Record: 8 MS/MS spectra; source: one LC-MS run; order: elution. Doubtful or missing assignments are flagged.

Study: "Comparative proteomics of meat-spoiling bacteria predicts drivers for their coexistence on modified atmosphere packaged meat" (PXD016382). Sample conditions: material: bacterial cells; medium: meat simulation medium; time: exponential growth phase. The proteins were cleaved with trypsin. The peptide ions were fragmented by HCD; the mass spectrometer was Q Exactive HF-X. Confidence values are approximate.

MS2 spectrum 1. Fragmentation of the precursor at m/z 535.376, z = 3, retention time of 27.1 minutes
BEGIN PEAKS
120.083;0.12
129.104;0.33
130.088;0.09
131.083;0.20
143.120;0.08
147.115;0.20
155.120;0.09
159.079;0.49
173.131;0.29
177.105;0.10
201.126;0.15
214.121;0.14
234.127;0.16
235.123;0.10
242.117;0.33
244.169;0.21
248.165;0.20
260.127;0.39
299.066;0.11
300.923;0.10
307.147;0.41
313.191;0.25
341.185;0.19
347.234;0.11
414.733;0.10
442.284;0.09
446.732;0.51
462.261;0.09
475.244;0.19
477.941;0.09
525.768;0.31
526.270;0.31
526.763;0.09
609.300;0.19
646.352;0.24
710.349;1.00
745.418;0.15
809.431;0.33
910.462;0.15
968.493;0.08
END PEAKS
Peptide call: unidentified

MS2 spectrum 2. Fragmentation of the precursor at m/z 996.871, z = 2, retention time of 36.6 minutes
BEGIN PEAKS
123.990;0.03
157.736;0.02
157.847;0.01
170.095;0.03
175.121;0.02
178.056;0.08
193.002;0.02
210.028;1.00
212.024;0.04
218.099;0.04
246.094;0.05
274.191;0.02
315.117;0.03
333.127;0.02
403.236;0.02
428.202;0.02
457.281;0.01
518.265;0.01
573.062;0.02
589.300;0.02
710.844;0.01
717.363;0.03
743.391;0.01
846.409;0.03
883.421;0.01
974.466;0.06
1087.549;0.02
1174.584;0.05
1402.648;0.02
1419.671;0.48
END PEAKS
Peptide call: not identified

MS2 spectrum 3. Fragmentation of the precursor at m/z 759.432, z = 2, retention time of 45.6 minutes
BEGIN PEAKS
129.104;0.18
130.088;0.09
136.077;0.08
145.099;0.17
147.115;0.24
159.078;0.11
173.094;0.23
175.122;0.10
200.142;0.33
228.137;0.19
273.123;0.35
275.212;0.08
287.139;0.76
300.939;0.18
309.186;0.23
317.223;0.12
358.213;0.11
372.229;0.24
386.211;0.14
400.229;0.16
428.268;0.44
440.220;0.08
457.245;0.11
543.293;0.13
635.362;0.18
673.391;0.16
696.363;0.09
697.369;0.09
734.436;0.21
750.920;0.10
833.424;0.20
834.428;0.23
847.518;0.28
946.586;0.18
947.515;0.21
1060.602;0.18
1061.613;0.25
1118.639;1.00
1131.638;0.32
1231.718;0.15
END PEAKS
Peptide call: not identified

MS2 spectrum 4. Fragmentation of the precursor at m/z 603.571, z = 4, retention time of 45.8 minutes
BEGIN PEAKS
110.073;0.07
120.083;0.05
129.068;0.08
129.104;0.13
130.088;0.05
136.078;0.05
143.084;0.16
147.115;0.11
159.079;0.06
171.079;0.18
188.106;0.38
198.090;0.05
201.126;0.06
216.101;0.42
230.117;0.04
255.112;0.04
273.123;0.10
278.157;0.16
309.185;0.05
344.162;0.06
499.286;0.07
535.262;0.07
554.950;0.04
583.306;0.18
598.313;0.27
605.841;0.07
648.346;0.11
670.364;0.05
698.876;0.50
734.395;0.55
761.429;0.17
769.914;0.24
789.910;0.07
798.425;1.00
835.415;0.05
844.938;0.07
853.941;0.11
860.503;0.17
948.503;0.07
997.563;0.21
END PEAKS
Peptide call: not identified

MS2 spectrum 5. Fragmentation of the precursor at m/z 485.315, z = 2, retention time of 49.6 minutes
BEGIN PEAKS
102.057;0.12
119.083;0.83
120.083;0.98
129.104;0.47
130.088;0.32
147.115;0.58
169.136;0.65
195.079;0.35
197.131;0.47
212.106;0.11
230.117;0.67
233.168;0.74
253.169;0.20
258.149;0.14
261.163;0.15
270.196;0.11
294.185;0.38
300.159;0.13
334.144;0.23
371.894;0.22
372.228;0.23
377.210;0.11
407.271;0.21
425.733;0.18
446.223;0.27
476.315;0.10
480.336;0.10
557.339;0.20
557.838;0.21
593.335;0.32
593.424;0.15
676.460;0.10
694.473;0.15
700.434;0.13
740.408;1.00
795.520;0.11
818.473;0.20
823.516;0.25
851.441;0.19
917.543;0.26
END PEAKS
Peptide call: none found

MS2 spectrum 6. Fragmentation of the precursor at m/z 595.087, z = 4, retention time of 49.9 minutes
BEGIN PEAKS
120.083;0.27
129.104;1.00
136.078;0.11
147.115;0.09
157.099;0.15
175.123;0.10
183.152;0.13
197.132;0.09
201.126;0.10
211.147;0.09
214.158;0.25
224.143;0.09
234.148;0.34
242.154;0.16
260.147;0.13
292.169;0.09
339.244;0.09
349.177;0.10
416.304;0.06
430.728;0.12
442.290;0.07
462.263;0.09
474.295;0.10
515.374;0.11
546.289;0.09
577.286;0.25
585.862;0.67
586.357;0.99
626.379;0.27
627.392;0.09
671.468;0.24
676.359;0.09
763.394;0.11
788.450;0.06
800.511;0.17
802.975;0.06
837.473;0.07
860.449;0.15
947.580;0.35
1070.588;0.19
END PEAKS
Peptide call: not identified

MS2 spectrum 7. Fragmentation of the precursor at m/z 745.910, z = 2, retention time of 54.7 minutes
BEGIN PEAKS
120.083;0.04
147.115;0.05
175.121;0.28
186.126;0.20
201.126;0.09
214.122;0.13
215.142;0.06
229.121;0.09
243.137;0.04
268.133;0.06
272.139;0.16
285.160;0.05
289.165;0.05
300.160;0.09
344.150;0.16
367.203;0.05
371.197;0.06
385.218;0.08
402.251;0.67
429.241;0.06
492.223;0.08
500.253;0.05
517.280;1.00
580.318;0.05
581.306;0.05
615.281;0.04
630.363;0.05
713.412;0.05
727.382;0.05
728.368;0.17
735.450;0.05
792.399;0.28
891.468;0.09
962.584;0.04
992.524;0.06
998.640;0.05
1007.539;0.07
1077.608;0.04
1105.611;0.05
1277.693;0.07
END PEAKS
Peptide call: NVAEDGGIALFVGTK (confidence 85%)
Assignments:
BEGIN PEAKS
120.083;0.04 = immonium F
147.115;0.05 = y1
175.121;0.28 = none
186.126;0.20 = a2
201.126;0.09 = none
214.122;0.13 = b2
215.142;0.06 = none
229.121;0.09 = none
243.137;0.04 = none
268.133;0.06 = b3-17
272.139;0.16 = none
285.160;0.05 = b3
289.165;0.05 = none
300.160;0.09 = none
344.150;0.16 = none
367.203;0.05 = none
371.197;0.06 = none
385.218;0.08 = none
402.251;0.67 = none
429.241;0.06 = none
492.223;0.08 = none
500.253;0.05 = none
517.280;1.00 = none
580.318;0.05 = none
581.306;0.05 = none
615.281;0.04 = none
630.363;0.05 = none
713.412;0.05 = none
727.382;0.05 = none
728.368;0.17 = none
735.450;0.05 = y7
792.399;0.28 = none
891.468;0.09 = none
962.584;0.04 = y10
992.524;0.06 = none
998.640;0.05 = none
1007.539;0.07 = none
1077.608;0.04 = y11
1105.611;0.05 = none
1277.693;0.07 = y13
END PEAKS

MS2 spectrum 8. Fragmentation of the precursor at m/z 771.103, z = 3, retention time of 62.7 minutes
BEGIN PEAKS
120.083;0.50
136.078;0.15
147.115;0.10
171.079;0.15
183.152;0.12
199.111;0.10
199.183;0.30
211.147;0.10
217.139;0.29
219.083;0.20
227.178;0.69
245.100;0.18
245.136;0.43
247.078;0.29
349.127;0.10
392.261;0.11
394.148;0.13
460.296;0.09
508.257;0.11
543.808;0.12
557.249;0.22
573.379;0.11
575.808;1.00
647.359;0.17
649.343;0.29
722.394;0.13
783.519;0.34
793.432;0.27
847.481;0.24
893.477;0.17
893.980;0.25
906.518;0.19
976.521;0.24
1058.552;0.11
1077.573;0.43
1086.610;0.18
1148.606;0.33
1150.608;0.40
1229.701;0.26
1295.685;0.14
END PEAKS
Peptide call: unassigned